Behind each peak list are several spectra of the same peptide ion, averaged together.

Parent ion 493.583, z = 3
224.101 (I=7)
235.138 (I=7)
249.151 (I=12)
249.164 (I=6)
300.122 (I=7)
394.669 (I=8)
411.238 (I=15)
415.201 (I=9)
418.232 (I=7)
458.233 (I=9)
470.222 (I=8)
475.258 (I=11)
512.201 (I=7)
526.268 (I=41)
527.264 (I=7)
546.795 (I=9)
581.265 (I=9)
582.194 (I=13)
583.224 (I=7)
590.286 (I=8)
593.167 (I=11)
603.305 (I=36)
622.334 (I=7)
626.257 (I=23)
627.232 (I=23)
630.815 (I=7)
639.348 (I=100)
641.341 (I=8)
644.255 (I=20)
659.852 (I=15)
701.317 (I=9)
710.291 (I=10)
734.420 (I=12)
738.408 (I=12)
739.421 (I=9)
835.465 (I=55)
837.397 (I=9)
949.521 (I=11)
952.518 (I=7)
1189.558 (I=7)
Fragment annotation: y3 at 411.24; y4 at 526.27; y5 at 639.35; y6 at 738.41; y7 at 835.47; y7++ at 418.23; y8 at 949.52; y8++ at 475.26; b6 at 644.26; y5-NH3 at 622.33; y10-NH3++ at 581.27; y11-NH3++ at 630.82; b5-H2O at 512.20; b6-H2O at 626.26; b6-NH3 at 627.23; y4 isotope at 527.26; y6 isotope at 739.42
Candidates:
#1 NSVNDNPVIDVHR	firm
Theoretical neutral mass: 1477.7274 Da
Intensity explained: 61%
Bond coverage: 6 of 12
Taxon: Zea mays

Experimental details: Sample species: Zea mays. Peptide fragmentation: CID.